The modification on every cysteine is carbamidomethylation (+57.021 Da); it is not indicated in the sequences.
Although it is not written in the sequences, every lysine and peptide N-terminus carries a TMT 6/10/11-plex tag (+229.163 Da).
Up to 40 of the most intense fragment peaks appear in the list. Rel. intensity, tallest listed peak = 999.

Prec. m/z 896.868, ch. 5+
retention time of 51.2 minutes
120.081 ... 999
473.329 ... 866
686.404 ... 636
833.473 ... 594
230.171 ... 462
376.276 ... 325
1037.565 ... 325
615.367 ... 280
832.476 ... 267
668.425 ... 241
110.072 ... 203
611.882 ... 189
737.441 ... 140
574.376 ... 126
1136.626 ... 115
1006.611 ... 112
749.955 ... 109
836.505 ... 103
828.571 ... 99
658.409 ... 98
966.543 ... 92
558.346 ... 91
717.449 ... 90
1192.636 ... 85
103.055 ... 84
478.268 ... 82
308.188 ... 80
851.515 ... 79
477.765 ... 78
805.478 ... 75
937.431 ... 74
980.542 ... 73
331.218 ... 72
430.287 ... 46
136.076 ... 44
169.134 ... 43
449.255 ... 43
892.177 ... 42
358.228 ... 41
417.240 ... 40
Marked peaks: 110.072 -> H immonium | 120.081 -> F immonium | 136.076 -> Y immonium | 230.171 -> whole tag | 331.218 -> b1 | 376.276 -> y1 | 430.287 -> b2 | 473.329 -> y2 | 558.346 -> b3 | 574.376 -> y3 | 615.367 -> b4 | 658.409 -> a5 | 686.404 -> b5 | 717.449 -> int. PVYK | 737.441 -> y4 | 805.478 -> a6 | 832.476 -> int. PVYKD | 833.473 -> b6 | 836.505 -> y5 | 980.542 -> b7 | 1006.611 -> y7 | 1037.565 -> b8 | 1136.626 -> b9
Assignment: TVQGAFFGVPVYKDHENCISGEDITHNGIVYTPK
Match confidence: 90%
Also possible: none in contention
Modified residues: only the fixed ones
Chemical formula: C194[13C]12H314N47[15N]3O59S
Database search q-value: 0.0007
Protein match: Pregnancy zone protein (Pzp, Q61838)
Precursor neutral mass: 4479.304 Da

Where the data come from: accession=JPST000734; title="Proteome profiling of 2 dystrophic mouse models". The origin of the sample is Mus musculus. The digestion used trypsin. The spectra come from Q Exactive, and fragmentation was by HCD.